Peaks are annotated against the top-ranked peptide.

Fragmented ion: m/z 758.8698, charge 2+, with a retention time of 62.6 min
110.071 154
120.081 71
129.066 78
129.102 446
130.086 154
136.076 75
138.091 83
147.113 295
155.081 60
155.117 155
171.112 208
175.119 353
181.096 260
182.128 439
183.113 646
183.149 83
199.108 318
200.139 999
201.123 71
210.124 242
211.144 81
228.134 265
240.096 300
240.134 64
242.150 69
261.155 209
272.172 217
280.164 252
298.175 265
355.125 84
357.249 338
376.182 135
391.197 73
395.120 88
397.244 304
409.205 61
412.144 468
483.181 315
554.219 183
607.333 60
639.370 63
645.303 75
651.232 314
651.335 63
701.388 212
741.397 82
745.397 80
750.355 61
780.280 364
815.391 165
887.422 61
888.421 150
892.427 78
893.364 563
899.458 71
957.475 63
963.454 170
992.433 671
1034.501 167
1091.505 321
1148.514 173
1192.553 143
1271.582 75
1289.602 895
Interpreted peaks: y_1+ 147.113, y_2+ 261.155, y_3+ 376.182, y_5+ 651.232, y_6+ 780.280, y_7+ 893.364, y_8+ 992.433, y_9+ 1091.505, y_10+ 1192.553, y_11+ 1289.602, y_11++ 645.303, b_2+ 228.134, y_1-H2O+ 129.102, y_1-NH3+ 130.086, y_11-H2O+ 1271.582, b_2-H2O+ 210.124, b_4-NH3+ 409.205, a_2+ 200.139, precursor-NH3++ 750.355, internal PT-CO 171.112, internal PT-H2O 181.096, internal TV-H2O 183.113, internal PT 199.108, internal TV 201.123, internal VPT-H2O 280.164, internal VPT 298.175, internal VPTV 397.244, internal PTVVIE 639.370
Hits:
* QVPTVVIEC(+57.02)DDNK (very strong)
Precursor mass error: +0.8 ppm
Share of listed intensity explained: 62%
Bonds covered: 10 of 12
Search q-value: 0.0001
Protein match: Phosphatase and actin regulator 1 (Phactr1, Q2M3X8)
Protein positions: 364-376
Measured neutral mass: 1515.725 Da
Order not shown by the fragments: Q1-V2, C9-D10

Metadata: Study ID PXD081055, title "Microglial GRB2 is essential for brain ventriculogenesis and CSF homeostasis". The sample derives from Mus musculus. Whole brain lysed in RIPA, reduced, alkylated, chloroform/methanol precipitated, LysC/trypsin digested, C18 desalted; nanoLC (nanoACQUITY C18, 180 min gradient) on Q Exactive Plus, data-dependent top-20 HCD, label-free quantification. Recorded for this sample: material: whole brain; genotype: wild type (Grb2 fl/fl control). Proteins were digested with trypsin. Spectra were recorded on Q Exactive Plus using HCD fragmentation.